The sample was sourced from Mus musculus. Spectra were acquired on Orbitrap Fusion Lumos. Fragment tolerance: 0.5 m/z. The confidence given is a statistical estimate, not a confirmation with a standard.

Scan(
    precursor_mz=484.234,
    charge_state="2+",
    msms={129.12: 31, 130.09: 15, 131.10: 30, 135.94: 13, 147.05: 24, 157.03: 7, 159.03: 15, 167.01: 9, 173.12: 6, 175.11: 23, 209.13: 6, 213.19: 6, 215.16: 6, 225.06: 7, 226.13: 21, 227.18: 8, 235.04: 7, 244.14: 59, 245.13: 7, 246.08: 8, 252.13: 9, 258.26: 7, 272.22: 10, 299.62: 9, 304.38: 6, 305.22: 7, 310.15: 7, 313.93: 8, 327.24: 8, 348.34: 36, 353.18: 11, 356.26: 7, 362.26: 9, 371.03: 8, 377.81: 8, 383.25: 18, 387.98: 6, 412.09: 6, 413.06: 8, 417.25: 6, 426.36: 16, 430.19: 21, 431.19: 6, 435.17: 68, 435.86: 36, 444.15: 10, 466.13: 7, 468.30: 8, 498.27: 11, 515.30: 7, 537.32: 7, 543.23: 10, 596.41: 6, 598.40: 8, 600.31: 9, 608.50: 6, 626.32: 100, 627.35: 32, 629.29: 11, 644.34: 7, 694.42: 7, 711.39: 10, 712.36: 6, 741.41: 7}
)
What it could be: {"SADRLT(ph)PK": "very strong, 99%"}
PTMs: phosphorylation on T6
Calculated monoisotopic mass: 966.4536 Da
Bond coverage: 6 of 7
Species: Mus musculus
Observed mass: 966.453 Da
Order not fixed by the main ion series: S1-A2
Peak annotations: 626.32 [b6-H3PO4]; 435.17 [precursor-H3PO4²⁺]; 244.14 [y2]; 627.35 [b6-H3PO4 isotope]; 129.12 [y1-H2O]; 131.10 [a2]; 147.05 [y1]; 226.13 [y2-H2O]; 430.19 [b4]; 159.03 [b2]; 272.22 [b5²⁺]; 711.39 [y6-H3PO4]; 543.23 [b5]; 362.26 [b7-H3PO4²⁺]; 413.06 [b4-NH3]; 327.24 [y3-H3PO4]; 246.08 [a3]; 694.42 [y5]; 515.30 [a5]; 356.26 [y6-H3PO4²⁺]; 431.19 [b4 isotope]; 712.36 [y6-H3PO4 isotope]; 596.41 [y5-H3PO4]; 412.09 [b4-H2O]